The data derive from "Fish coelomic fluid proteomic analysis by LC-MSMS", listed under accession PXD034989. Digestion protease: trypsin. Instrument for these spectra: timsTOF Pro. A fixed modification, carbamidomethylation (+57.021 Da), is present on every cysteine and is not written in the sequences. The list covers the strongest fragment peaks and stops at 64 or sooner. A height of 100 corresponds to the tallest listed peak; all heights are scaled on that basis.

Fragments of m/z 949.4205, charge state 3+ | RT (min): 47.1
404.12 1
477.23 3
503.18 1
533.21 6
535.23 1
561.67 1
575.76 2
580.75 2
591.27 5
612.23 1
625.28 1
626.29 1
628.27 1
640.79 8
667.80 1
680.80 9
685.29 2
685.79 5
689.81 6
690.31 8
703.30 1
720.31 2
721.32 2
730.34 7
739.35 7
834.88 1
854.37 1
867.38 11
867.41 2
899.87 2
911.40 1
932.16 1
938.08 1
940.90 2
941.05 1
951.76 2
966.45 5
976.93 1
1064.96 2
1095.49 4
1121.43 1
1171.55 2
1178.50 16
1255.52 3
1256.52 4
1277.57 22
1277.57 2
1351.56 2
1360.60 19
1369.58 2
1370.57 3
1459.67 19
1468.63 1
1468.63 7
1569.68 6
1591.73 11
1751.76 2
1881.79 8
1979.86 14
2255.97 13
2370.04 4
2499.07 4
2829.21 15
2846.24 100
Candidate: GSHSHGMGGQEIVTVNCEVFENENSK, confident, 99%
Monoisotopic mass: 2845.2396 Da
Precursor mass error: +0.0 ppm
From protein: Fetuin B (fetub, A0A1S3KK24)
Precursor neutral mass: 2845.240 Da
Residues whose order the peaks leave open: G1-E11, N24-K26
Fragment matches: 2846.24 = p; 1459.67 = b15-H2O; 1360.60 = b14-H2O; 1178.50 = b12; 1979.86 = b19; 2255.97 = b21; 867.38 = y7; 1591.73 = b16; 680.80 = b14-H2O²⁺; 690.31 = b14²⁺ isotope; 739.35 = b15²⁺; 730.34 = b15-H2O²⁺; 1468.63 = y12; 689.81 = b14²⁺; 533.21 = b11²⁺; 1569.68 = y13; 591.27 = y5; 966.45 = y8; 1095.49 = y9; 2499.07 = b23; 1256.52 = y10 isotope; 2370.04 = b22; 477.23 = y4; 1255.52 = y10; 1751.76 = b17; 1351.56 = y11-H2O; 1369.58 = y11; 720.31 = y6; 685.29 = y11²⁺; 940.90 = b18²⁺; 1277.57 = b13; 580.75 = b12-H2O²⁺; 404.12 = internal NCE; 628.27 = y10²⁺; 703.30 = y6-NH3; 834.88 = y14²⁺